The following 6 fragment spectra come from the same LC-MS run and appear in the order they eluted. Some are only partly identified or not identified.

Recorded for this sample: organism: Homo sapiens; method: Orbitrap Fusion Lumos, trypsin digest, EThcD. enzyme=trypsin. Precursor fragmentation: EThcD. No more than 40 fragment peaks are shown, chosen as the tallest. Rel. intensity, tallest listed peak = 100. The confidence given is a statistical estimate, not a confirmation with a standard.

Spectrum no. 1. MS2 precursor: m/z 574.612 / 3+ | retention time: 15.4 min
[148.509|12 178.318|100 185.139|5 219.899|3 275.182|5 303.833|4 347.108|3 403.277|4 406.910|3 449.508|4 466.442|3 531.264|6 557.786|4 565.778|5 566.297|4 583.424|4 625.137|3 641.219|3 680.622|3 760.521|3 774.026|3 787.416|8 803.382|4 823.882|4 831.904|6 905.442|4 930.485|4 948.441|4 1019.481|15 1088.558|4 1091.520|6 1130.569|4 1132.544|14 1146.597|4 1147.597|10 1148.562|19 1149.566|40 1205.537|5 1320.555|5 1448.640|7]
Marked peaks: 275.18 c2 | 403.28 c3 | 531.26 z5 | 905.44 c8 | 1091.52 c9 | 1205.54 z11 | 1320.56 z12 | 1448.64 z13
Assignment: TRKDDGSQWTVADSR (fairly high)
Modified residues: none | Molecular formula: C70H112N24O27 | Explained intensity: 12% | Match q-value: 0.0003

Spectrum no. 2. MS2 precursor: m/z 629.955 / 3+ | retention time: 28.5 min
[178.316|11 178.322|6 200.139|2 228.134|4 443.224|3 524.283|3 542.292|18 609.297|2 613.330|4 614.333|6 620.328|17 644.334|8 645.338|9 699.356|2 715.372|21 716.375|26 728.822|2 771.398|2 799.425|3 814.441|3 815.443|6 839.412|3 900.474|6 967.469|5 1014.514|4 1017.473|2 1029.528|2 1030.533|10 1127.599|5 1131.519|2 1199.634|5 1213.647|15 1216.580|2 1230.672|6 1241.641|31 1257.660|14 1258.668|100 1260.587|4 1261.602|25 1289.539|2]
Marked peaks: 728.82 b13^2 | 1289.54 c11
Assignment: IEHSAEQTDC(cam)TLAAADR (low)
Looks chimeric with: NINTVAPAETAR (2+, m/z 628.83): 228.13 b2 | 443.22 b4 | 542.29 b5 | 613.33 b6 | 644.33 y6 | 715.37 y7 | 814.44 y8 | 1029.53 y10

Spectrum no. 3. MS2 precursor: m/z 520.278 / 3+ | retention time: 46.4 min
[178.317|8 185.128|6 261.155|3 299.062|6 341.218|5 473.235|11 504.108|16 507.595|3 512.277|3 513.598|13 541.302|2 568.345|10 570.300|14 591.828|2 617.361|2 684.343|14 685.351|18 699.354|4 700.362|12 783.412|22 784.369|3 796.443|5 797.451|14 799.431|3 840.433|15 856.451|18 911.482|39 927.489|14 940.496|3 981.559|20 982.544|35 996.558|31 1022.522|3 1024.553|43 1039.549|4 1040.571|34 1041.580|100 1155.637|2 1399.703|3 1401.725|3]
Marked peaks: 185.13 b2 | 617.36 c6 | 684.34 b13-NH3^2 | 1401.73 c13
Assignment: IAVSQTDDGLRVER (low)
Looks chimeric with: IAGVNIPDNK (2+, m/z 520.79): 261.16 y2 | 341.22 b4 | 473.24 y4 | 568.35 b6 | 700.36 y6 | 799.43 y7 | 856.45 y8 | 927.49 y9

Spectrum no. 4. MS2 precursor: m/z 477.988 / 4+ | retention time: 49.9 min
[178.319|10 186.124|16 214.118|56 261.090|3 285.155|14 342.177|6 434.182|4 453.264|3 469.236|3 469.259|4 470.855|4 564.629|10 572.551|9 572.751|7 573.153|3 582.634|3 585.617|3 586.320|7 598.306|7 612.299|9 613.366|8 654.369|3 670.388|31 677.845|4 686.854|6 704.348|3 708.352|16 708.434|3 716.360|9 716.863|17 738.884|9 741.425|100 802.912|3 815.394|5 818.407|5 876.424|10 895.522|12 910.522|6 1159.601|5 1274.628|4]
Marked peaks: 434.18 c4 | 564.63 y14^3 | 704.35 c12^2 | 738.88 z12^2 | 802.91 z13^2 | 815.39 c7 | 876.42 c15^2
Assignment: GC(cam)AQRPQDLLNHAC(cam)LR (fairly high)
Modified residues: carbamidomethylation on C2 and carbamidomethylation on C14 | Molecular formula: C77H129N29O24S2 | Explained intensity: 10% | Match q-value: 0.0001
Looks chimeric with: NVAGPDLLR (2+, m/z 477.77): 214.12 b2 | 285.16 b3 | 342.18 b4 | 613.37 y5 | 670.39 y6 | 741.43 y7

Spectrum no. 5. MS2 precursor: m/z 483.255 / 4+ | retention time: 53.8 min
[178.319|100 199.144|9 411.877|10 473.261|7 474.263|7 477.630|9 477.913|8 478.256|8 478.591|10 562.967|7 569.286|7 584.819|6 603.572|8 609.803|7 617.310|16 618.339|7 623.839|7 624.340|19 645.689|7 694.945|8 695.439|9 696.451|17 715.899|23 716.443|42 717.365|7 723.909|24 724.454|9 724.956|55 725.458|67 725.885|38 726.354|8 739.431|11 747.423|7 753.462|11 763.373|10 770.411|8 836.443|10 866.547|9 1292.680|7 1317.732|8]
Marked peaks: 584.82 z10^2 | 763.37 c7 | 770.41 z14^2
Assignment: M(ox)QVNISGHHVEVTPPLR (low)

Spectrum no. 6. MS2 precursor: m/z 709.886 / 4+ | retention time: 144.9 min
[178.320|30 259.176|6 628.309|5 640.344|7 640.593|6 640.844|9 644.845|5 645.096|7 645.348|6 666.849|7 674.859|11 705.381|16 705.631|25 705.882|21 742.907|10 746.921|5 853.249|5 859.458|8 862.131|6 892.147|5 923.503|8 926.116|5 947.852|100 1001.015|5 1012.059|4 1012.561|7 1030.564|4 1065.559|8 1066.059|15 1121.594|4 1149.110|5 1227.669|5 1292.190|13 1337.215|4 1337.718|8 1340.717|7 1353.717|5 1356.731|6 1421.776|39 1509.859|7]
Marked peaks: 259.18 z2+H | 644.85 y25^4 | 645.10 y25^4 M+1 | 645.35 y25^4 M+2 | 705.38 p-H2O^4 | 705.63 p-NH3^4 | 705.88 p-NH3^4 M+1 | 742.91 z14^2 | 859.46 y25^3 | 1012.06 c19^2 | 1012.56 c19^2 M+1 | 1337.22 z26^2 | 1337.72 z26^2 M+1 | 1353.72 c13
Assignment: FIPPYGSGGALYLRPFVIGTGDNIGVR (low)